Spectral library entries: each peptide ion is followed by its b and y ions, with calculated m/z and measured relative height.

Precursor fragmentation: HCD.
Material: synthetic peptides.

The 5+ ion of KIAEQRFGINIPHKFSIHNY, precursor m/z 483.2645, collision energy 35
[182.0812,0.391] = y1
[242.1863,0.103] = b2
[296.1241,0.195] = y2
[313.2234,0.034] = b3
[363.7165,0.069] = b6^2+
[381.5296,0.126] = y9^3+
[433.1830,0.195] = y3
[437.2507,0.034] = b7^2+
[442.2660,0.034] = b4
[454.7349,0.034] = y7^2+
[465.7614,0.471] = b8^2+
[502.2843,0.011] = b13^3+
[522.3035,0.483] = b9^2+
[523.2643,0.333] = y8^2+
[544.9826,0.011] = b14^3+
[546.2671,0.034] = y4
[570.3246,0.023] = b5
[571.7907,0.816] = y9^2+
[579.3250,1.000] = b10^2+
[628.3328,0.023] = y10^2+
[633.2991,0.069] = y5
[635.8669,0.023] = b11^2+
[657.6831,0.046] = y16^3+
[685.3542,0.023] = y11^2+
[700.6973,0.023] = y17^3+
[724.3763,0.023] = y18^3+
[752.9228,0.011] = b13^2+
[770.4070,0.011] = y13^2+
[780.3675,0.115] = y6
[908.4625,0.161] = y7
[930.5156,0.023] = b8
[1045.5214,0.023] = y8
[1142.6029,0.023] = y19^2+

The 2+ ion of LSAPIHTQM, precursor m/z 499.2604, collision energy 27
[150.0583,0.130] = y1
[201.1234,0.500] = b2
[272.1605,0.030] = b3
[278.1169,0.020] = y2
[363.6838,0.340] = y6^2+
[369.2133,0.020] = b4
[379.1646,0.040] = y3
[399.2024,0.240] = y7^2+
[424.7349,0.030] = b8^2+
[516.2235,0.290] = y4
[619.3562,0.020] = b6
[629.3076,0.060] = y5
[720.4039,0.020] = b7
[726.3604,1.000] = y6
[797.3975,0.720] = y7
[848.4625,0.050] = b8
[884.4294,0.660] = y8

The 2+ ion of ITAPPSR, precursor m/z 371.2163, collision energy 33
[175.1190,0.950] = y1
[215.1390,0.150] = b2
[228.6319,0.300] = y4^2+
[359.2037,0.340] = y3
[456.2565,0.710] = y4
[527.2936,1.000] = y5
[628.3413,0.740] = y6

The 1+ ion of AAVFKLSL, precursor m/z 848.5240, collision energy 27
[242.1499,0.410] = b3
[389.2183,0.280] = b4
[460.3130,0.260] = y4
[517.3133,0.200] = b5
[607.3813,0.210] = y5
[630.3973,1.000] = b6
[706.4498,0.040] = y6
[717.4294,0.340] = b7

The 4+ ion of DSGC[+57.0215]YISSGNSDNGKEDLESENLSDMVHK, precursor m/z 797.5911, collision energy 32
[147.1128,0.149] = y1
[203.0663,0.254] = b2
[284.1717,0.537] = y2
[383.2401,0.134] = y3
[415.2155,0.075] = y7^2+
[420.1183,0.269] = b4
[472.2369,0.104] = y8^2+
[514.2806,0.194] = y4
[536.7582,0.030] = y9^2+
[580.2742,0.149] = y10^2+
[583.1817,0.299] = b5
[629.3076,0.209] = y5
[696.2657,0.060] = b6
[701.3376,0.045] = y12^2+
[716.3396,1.000] = y6
[829.4236,0.299] = y7
[831.3662,0.149] = y23^3+
[943.4666,0.478] = y8
[972.9520,0.104] = y17^2+
[1030.4655,0.134] = y18^2+
[1072.5092,0.104] = y9
[1073.9814,0.134] = y19^2+
[1131.0029,0.060] = y20^2+
[1159.5413,0.492] = y10
[1203.0297,0.119] = y22^2+
[1246.5458,0.343] = y23^2+
[1288.5837,0.179] = y11
[1401.6678,0.060] = y12
[1516.6948,0.045] = y13
[1645.7374,0.045] = y14

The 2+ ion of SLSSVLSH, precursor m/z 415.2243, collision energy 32
[156.0768,0.950] = y1
[201.1234,0.600] = b2
[228.1343,0.030] = y4^2+
[243.1088,1.000] = y2
[288.1554,0.050] = b3
[356.1928,0.430] = y3
[455.2613,0.130] = y4
[474.2558,0.040] = b5
[542.2933,0.160] = y5
[629.3253,0.630] = y6

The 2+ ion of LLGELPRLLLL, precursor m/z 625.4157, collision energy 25
[132.1019,0.060] = y1
[227.1754,0.340] = b2
[245.1860,0.140] = y2
[284.1969,0.050] = b3
[390.2423,0.010] = b7^2+
[413.2395,0.180] = b4
[446.7844,0.090] = b8^2+
[503.3264,0.170] = b9^2+
[526.3235,0.100] = b5
[559.8684,0.100] = b10^2+
[568.8737,0.040] = y10^2+
[627.4552,0.010] = y5
[724.5080,0.520] = y6
[779.4774,0.030] = b7
[837.5920,0.190] = y7
[892.5615,0.130] = b8
[966.6346,0.050] = y8
[1005.6455,0.270] = b9
[1023.6561,1.000] = y9
[1118.7296,0.080] = b10
[1136.7401,0.080] = y10

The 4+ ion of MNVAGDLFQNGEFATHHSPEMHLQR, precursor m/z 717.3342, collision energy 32
[175.1190,0.100] = y1
[246.0907,1.000] = b2
[277.1639,0.020] = y4^2+
[303.1775,0.040] = y2
[342.6841,0.010] = y5^2+
[345.1591,0.330] = b3
[416.1962,0.050] = b4
[416.2616,0.050] = y3
[455.7318,0.060] = y7^2+
[473.2177,0.010] = b5
[499.2478,0.040] = y8^2+
[530.9247,0.010] = y13^3+
[553.3205,0.070] = y4
[567.7773,0.080] = y9^2+
[588.2446,0.060] = b6
[592.9460,0.020] = y15^3+
[630.9603,0.020] = y16^3+
[636.3068,0.090] = y10^2+
[673.6465,0.010] = y17^3+
[684.3610,0.060] = y5
[686.8306,0.080] = y11^2+
[701.3287,0.070] = b7
[722.3491,0.120] = y12^2+
[722.6693,0.060] = y18^3+
[728.3252,0.010] = b20^3+
[760.3640,0.030] = y19^3+
[795.8834,0.210] = y13^2+
[798.7063,0.010] = y20^3+
[817.6917,0.020] = b22^3+
[841.3925,0.020] = y22^3+
[848.3971,0.020] = b8
[860.4047,0.070] = y14^2+
[874.4153,0.010] = y23^3+
[888.9153,0.320] = y15^2+
[910.4564,0.380] = y7
[935.4205,0.030] = b17^2+
[945.9368,0.550] = y16^2+
[976.4557,0.020] = b9
[997.4884,0.290] = y8
[1009.9661,0.190] = y17^2+
[1083.5004,0.250] = y18^2+
[1134.5472,0.200] = y9
[1140.0424,0.040] = y19^2+
[1197.5558,0.020] = y20^2+
[1226.0665,0.060] = y21^2+
[1261.5851,0.030] = y22^2+
[1271.6062,0.060] = y10
[1372.6539,0.030] = y11
[1443.6910,0.010] = y12

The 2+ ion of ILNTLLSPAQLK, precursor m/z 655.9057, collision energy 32
[147.1128,0.280] = y1
[227.1754,0.660] = b2
[260.1969,0.090] = y2
[341.2183,0.160] = b3
[388.2554,0.100] = y3
[442.2660,0.250] = b4
[459.2926,0.040] = y4
[555.3501,0.070] = b5
[556.3453,0.730] = y5
[643.3774,0.820] = y6
[756.4614,1.000] = y7
[869.5455,0.340] = y8
[970.5931,0.210] = y9
[1084.6361,0.520] = y10